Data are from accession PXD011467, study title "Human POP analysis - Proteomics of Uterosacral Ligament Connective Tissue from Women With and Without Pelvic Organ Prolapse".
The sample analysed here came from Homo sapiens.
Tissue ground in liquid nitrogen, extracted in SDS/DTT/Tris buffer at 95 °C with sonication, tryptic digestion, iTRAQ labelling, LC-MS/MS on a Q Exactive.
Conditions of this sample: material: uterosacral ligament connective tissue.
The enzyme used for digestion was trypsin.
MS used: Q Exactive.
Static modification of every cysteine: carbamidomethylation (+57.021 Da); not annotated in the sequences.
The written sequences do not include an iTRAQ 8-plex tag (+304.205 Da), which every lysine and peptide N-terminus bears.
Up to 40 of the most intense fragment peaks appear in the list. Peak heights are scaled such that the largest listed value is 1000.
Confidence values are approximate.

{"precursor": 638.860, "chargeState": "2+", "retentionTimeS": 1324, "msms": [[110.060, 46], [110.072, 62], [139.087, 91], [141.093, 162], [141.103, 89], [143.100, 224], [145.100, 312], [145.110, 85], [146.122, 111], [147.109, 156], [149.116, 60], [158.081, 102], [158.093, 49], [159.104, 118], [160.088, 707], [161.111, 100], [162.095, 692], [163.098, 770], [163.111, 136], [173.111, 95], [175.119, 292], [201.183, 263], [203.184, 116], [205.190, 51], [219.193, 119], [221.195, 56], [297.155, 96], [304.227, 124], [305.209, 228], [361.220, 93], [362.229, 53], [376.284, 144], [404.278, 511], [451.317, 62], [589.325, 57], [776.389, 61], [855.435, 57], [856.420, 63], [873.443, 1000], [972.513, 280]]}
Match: VPAQSESVR
Confidence: very high
Runners-up: nothing close
Formula: C47[13C]7H93N16[15N]O18 | Monoisotopic mass: 1275.7090 Da | Matched intensity: 30% | Bonds covered: 4 of 8 | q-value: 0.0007 | Source protein: Vasodilator-stimulated phosphoprotein (VASP, P50552) | Neutral mass: 1275.705 Da | Order not shown by the fragments: A3-E6, S7-V8
Assigned peaks: 158.093 y1-NH3, 175.119 y1, 297.155 internal PAQ, 361.220 y3, 376.284 a1, 404.278 b1, 776.389 y7, 855.435 y8-H2O, 856.420 y8-NH3, 873.443 y8